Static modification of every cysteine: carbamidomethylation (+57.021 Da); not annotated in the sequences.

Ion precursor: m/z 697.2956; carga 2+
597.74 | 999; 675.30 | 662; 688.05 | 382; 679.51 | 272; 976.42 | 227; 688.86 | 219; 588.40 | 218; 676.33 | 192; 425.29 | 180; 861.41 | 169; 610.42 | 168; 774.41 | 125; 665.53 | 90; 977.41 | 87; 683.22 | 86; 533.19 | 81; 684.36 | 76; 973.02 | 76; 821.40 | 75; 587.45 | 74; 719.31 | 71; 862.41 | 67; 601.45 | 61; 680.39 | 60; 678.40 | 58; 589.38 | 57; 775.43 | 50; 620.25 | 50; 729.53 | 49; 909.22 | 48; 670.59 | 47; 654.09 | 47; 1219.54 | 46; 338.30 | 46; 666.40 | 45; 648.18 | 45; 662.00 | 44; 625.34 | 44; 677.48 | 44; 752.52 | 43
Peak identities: y_5+ = 675.30; p-H2O++ = 688.05; y_8+ = 976.42; y_4+ = 588.40; y_5+ 13C = 676.33; y_3+ = 425.29; y_7+ = 861.41; y_11++ = 610.42; y_6+ = 774.41; y_8+ 13C = 977.41; b_6+ = 533.19; b_8+ = 719.31; y_7+ 13C = 862.41; y_4+ 13C = 589.38; y_6+ 13C = 775.43; b_7+ = 620.25; y_2+ = 338.30
Candidate peptides:
1. SSGGEDSVSYSYR	0.99
Calculated mass: 1392.5794 Da | Precursor error: -1.9 ppm | Matched intensity: 52% | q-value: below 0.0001 | Neutral mass: 1392.577 Da

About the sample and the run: Source species: Magallana gigas. Experimental condition: material: gill mitochondria; extract: phosphoprotein-enriched mitochondrial proteins. The protease here was trypsin. Fragment m/z values are accurate only to about 0.5.